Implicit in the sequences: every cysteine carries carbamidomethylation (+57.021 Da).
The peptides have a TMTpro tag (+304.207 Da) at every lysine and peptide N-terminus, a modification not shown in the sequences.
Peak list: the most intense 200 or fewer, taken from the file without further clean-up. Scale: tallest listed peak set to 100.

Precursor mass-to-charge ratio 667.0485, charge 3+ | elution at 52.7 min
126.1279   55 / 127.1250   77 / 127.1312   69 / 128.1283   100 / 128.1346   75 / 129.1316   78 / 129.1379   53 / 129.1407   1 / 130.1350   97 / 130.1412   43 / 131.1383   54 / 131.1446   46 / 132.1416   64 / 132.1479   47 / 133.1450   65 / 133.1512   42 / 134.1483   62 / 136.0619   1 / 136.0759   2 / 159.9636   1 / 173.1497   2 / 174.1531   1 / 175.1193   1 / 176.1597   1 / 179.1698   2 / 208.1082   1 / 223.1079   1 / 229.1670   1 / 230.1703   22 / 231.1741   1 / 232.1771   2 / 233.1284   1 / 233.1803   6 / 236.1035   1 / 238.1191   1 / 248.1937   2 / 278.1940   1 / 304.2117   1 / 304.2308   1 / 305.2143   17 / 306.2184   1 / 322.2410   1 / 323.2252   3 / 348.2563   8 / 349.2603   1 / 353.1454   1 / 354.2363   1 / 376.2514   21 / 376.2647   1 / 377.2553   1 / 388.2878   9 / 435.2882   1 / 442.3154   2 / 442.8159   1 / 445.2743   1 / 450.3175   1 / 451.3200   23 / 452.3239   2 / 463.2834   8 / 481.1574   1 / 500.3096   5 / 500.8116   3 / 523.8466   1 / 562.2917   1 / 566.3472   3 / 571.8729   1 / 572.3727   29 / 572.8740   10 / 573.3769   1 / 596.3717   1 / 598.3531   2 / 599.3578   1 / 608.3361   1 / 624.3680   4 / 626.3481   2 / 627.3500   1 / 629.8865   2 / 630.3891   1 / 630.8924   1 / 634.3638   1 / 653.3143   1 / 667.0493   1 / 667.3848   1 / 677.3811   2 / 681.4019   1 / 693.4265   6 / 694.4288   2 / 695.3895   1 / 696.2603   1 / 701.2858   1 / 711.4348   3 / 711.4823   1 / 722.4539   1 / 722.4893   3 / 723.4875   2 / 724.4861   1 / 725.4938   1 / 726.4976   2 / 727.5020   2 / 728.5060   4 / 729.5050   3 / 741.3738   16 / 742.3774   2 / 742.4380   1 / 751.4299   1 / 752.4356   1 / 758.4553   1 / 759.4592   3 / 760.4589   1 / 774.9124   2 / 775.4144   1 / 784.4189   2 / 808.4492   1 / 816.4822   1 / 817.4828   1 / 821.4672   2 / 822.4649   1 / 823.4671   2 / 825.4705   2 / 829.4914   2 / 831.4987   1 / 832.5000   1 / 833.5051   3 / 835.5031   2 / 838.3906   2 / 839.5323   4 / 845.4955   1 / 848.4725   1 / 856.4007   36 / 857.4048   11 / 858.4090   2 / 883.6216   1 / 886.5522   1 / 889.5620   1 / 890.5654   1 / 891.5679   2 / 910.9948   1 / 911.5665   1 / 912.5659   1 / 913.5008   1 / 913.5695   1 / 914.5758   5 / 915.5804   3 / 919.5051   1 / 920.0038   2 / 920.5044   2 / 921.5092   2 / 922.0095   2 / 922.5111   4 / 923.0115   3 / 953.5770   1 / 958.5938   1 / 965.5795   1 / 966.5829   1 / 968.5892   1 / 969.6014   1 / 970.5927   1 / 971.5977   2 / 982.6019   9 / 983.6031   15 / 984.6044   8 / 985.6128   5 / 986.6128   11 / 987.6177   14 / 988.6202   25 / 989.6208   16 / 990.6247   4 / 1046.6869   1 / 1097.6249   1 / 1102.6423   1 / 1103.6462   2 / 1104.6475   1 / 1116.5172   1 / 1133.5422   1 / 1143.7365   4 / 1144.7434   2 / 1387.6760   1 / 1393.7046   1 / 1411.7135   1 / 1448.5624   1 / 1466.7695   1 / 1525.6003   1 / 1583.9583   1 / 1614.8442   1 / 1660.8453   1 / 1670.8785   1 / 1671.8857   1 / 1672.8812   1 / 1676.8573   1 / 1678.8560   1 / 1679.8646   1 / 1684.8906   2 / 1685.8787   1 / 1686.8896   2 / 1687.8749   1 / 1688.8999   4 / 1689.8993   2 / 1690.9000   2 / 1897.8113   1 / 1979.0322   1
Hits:
#1 ASYDDPYKK (confident)
Mods: only the fixed ones
Mass error: -0.4 ppm
Intensity explained: 79%
Protein match: RNA-binding protein 14 (Rbm14, Q8C2Q3)
Location: 586-594
Organism: Mus musculus
Order not shown by the fragments: none
Annotation:
128.1283: reporter ion
130.1350: reporter ion
129.1316: reporter ion
127.1250: reporter ion
128.1346: reporter ion
127.1312: reporter ion
133.1450: reporter ion
132.1416: reporter ion
134.1483: reporter ion
126.1279: reporter ion
131.1383: reporter ion
129.1379: reporter ion
132.1479: reporter ion
131.1446: reporter ion
130.1412: reporter ion
133.1512: reporter ion
856.4007: b5+
572.3727: y4++
451.3200: y1+
376.2514: b1+
305.2143: whole tag
741.3738: b4+
857.4048: b5+ isotope
572.8740: y4++ isotope
348.2563: a1+
463.2834: b2+
693.4265: int(PYK)
1143.7365: y4+
629.8865: y5++
742.3774: b4+ isotope
442.3154: y2++
452.3239: y1+ isotope
858.4090: b5+ 2nd isotope
694.4288: int(PYK) isotope
598.3531: a3+
136.0759: imm(Y)
774.9124: b8++
626.3481: b3+
838.3906: b5-H2O+
1144.7434: y4+ isotope
129.1407: reporter ion
883.6216: y2+
608.3361: b3-H2O+
667.0493: parent+++
1116.5172: b7+
1046.6869: y3+
775.4144: b8++ isotope
306.2184: whole tag isotope
442.8159: y2++ isotope
435.2882: a2+
523.8466: y3++
445.2743: b2-H2O+
377.2553: b1+ isotope
667.3848: parent+++ isotope
808.4492: int(DPYK)
573.3769: y4++ 2nd isotope
627.3500: b3+ isotope
599.3578: a3+ isotope
349.2603: a1+ isotope
630.8924: y5++ 2nd isotope
630.3891: y5++ isotope
481.1574: int(SYDD)

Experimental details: Sample source (organism): Mus musculus. Cells were lysed, digested, desalted and labelled with TMT16, then pooled. The pool was separated by high-pH HPLC into 40 fractions concatenated to 20. Phosphopeptides were enriched with TiO2 and analysed on a Q Exactive HF. Recorded for this sample: run type: fraction series; material: leukemia cells from xenograft; health: CRLF2-rearranged Ph-like B-cell acute lymphoblastic leukemia; treatment: ruxolitinib in vivo; extract: TiO2 phosphopeptide enrichment; mixed channels: ruxolitinib 0, 3, 7, 28, 56 days in two xenograft models; fraction: 15. The digest was prepared with trypsin. Spectra were acquired by HCD fragmentation; the instrument was Q Exactive HF.